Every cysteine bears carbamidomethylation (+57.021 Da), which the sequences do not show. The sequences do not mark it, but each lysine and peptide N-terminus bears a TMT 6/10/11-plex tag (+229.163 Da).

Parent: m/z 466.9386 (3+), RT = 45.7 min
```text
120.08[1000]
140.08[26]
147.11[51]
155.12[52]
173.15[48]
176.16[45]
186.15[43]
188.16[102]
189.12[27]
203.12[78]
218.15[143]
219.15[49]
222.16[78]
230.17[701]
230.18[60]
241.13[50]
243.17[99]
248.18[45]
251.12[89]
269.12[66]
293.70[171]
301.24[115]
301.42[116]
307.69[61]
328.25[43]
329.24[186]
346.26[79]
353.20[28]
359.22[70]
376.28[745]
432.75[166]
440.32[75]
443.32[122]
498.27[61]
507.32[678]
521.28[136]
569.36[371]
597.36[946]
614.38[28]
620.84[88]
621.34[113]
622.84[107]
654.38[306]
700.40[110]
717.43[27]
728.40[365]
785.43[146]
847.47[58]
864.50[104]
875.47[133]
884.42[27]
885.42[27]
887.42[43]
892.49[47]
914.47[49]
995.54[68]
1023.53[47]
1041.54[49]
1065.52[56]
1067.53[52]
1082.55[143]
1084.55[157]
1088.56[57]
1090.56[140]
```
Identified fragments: 376.28: y1 +K, 507.32: y2 +M, 654.38: y3 +F, 785.43: y4 +M, 914.47: y5 +E, 329.24: b1 +V, 243.17: b2²⁺ +R, 614.38: b3 +E, 307.69: b3²⁺, 892.49: b5 +MF, 1023.53: b6 +M, 597.36: b3-NH3, 728.40: b4-NH3, 875.47: b5-NH3, 301.24: a1, 864.50: a5, 995.54: a6, 120.08: F immonium, 230.17: cleaved tag
Candidate peptides: {"VREMFMK": "99%"}
Modified residues: only the fixed ones
Elemental formula: C57[13C]8H109N13[15N]2O14S2
Matched intensity: 61%
Bonds covered: 6 of 6
Protein: NADH dehydrogenase [ubiquinone] 1 alpha subcomplex subunit 6 (Ndufa6, Q9CQZ5)
Location: 66-72
Order not fixed by the main ion series: none

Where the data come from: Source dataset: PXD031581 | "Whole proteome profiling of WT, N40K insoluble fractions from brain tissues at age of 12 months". Sample source (organism): Mus musculus. Recorded for this sample: run type: fraction series; material: hippocampus; time: 12 months of age; extract: RIPA-insoluble fraction (8 M urea, 2% SDS); tmt mix: wild type and N40K transgenic; fraction: 32. Proteins were cut into peptides with trypsin. The fragmentation method was HCD, and the measurements were made on Q Exactive HF.